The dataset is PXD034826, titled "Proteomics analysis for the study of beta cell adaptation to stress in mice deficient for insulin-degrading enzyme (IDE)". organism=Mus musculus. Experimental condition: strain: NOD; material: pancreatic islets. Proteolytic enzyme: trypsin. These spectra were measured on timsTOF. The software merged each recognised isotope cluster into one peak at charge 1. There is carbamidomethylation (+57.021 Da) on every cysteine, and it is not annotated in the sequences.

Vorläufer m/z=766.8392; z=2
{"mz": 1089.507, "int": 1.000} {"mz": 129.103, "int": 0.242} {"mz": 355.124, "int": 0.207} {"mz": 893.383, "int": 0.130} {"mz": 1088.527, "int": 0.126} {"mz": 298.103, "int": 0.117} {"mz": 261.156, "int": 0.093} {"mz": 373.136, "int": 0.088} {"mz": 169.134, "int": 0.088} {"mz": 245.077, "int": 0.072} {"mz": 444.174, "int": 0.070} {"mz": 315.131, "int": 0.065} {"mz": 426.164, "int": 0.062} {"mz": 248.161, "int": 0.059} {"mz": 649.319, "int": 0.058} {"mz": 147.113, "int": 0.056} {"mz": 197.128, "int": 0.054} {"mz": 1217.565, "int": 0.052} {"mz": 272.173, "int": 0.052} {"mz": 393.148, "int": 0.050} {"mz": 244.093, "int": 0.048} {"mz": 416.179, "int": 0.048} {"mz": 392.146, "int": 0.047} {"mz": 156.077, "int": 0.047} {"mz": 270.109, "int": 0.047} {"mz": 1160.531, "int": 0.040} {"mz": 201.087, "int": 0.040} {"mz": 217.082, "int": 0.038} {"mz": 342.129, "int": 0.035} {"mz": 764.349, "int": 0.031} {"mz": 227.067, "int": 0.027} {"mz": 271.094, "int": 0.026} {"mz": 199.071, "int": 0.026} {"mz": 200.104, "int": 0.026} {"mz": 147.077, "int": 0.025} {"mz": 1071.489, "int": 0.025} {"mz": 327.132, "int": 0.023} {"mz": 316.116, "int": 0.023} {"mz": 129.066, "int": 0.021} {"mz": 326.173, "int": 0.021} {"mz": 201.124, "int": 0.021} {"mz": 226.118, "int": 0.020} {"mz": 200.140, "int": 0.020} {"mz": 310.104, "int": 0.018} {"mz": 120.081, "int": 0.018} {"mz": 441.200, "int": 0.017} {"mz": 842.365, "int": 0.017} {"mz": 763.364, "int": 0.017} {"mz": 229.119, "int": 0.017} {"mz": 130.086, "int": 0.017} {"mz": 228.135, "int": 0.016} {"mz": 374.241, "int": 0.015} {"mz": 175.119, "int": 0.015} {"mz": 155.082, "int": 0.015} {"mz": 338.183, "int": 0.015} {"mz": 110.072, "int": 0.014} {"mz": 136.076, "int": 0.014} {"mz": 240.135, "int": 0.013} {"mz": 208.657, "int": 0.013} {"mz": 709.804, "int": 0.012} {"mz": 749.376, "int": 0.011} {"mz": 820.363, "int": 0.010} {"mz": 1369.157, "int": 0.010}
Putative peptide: EDAGAPVEDSQGQ(deam)TK
Match confidence: 55%
Lower-ranked matches: EDAGAPVEDSQ(deam)GQTK 45%
Source protein: Secretogranin-1 (Chgb, P16014)
Peaks accounted for under the best match:
{"mz": 1089.507, "int": 1.000}(y10) {"mz": 129.103, "int": 0.242}(y1-H2O) {"mz": 355.124, "int": 0.207}(b4-H2O) {"mz": 893.383, "int": 0.130}(y8) {"mz": 1088.527, "int": 0.126}(?) {"mz": 298.103, "int": 0.117}(b3-H2O) {"mz": 261.156, "int": 0.093}(?) {"mz": 373.136, "int": 0.088}(b4) {"mz": 169.134, "int": 0.088}(int. PV-CO) {"mz": 245.077, "int": 0.072}(b2) {"mz": 444.174, "int": 0.070}(b5) {"mz": 315.131, "int": 0.065}(int. QGQ(deam)) {"mz": 426.164, "int": 0.062}(b5-H2O) {"mz": 248.161, "int": 0.059}(y2) {"mz": 649.319, "int": 0.058}(y6) {"mz": 147.113, "int": 0.056}(y1) {"mz": 197.128, "int": 0.054}(int. PV) {"mz": 1217.565, "int": 0.052}(y12) {"mz": 272.173, "int": 0.052}(?) {"mz": 393.148, "int": 0.050}(?) {"mz": 244.093, "int": 0.048}(int. DAG) {"mz": 416.179, "int": 0.048}(a5) {"mz": 392.146, "int": 0.047}(?) {"mz": 156.077, "int": 0.047}(?) {"mz": 270.109, "int": 0.047}(?) {"mz": 1160.531, "int": 0.040}(?) {"mz": 201.087, "int": 0.040}(?) {"mz": 217.082, "int": 0.038}(a2) {"mz": 342.129, "int": 0.035}(?) {"mz": 764.349, "int": 0.031}(y7) {"mz": 227.067, "int": 0.027}(b2-H2O) {"mz": 271.094, "int": 0.026}(?) {"mz": 199.071, "int": 0.026}(?) {"mz": 200.104, "int": 0.026}(int. AGA) {"mz": 147.077, "int": 0.025}(?) {"mz": 1071.489, "int": 0.025}(y10-H2O) {"mz": 327.132, "int": 0.023}(?) {"mz": 316.116, "int": 0.023}(b3) {"mz": 129.066, "int": 0.021}(int. AG) {"mz": 326.173, "int": 0.021}(int. PVE) {"mz": 201.124, "int": 0.021}(int. VE-CO) {"mz": 226.118, "int": 0.020}(int. GAP) {"mz": 200.140, "int": 0.020}(?) {"mz": 310.104, "int": 0.018}(?) {"mz": 120.081, "int": 0.018}(?) {"mz": 441.200, "int": 0.017}(int. PVED) {"mz": 842.365, "int": 0.017}(?) {"mz": 763.364, "int": 0.017}(?) {"mz": 229.119, "int": 0.017}(int. VE) {"mz": 130.086, "int": 0.017}(y1-NH3) {"mz": 228.135, "int": 0.016}(?) {"mz": 374.241, "int": 0.015}(?) {"mz": 175.119, "int": 0.015}(?) {"mz": 155.082, "int": 0.015}(?) {"mz": 338.183, "int": 0.015}(?) {"mz": 110.072, "int": 0.014}(?) {"mz": 136.076, "int": 0.014}(?) {"mz": 240.135, "int": 0.013}(?) {"mz": 208.657, "int": 0.013}(?) {"mz": 709.804, "int": 0.012}(?) {"mz": 749.376, "int": 0.011}(?) {"mz": 820.363, "int": 0.010}(?) {"mz": 1369.157, "int": 0.010}(?)